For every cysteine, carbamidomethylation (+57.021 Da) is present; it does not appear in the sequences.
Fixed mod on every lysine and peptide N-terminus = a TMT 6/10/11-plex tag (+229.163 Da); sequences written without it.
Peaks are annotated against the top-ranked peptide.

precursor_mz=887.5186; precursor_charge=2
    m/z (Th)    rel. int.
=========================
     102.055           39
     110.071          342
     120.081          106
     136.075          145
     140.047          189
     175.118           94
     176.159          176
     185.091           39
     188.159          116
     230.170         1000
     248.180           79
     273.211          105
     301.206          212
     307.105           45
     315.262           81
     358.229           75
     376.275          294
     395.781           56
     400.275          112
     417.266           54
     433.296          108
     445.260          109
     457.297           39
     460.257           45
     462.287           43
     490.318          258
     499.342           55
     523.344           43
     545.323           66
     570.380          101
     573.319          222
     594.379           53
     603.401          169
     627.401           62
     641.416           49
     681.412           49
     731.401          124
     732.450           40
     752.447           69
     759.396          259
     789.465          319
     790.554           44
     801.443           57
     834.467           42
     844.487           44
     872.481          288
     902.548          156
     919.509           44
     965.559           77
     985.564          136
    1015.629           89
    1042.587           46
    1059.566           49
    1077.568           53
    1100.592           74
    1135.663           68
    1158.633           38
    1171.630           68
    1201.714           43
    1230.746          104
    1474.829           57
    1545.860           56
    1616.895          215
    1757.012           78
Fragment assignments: y1 at 376.275, y2 at 433.296, y3 at 490.318, y4 at 603.401, y5 at 732.450, y6 at 789.465, y7 at 902.548, y8 at 1015.629, y9 at 1201.714, b1 at 301.206, b2 at 358.229, b3 at 445.260, b4 at 573.319, b5 at 759.396, b6 at 872.481, b7 at 985.564, b8 at 1042.587, b9 at 1171.630, a1 at 273.211, a3 at 417.266, a4 at 545.323, a5 at 731.401, a6 at 844.487, E immonium at 102.055, whole tag at 230.170
Best match: AGSQWLIGELGGK
ID confidence: 0.99
Calculated mass: 1773.0191 Da
Precursor mass error: +2.0 ppm
Explained intensity: 57%
Cleavages seen: 12 of 12
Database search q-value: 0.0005

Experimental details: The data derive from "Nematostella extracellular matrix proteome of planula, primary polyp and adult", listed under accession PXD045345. The sample analysed here came from Nematostella vectensis. Protein digestion was performed with trypsin. The data come from Q Exactive.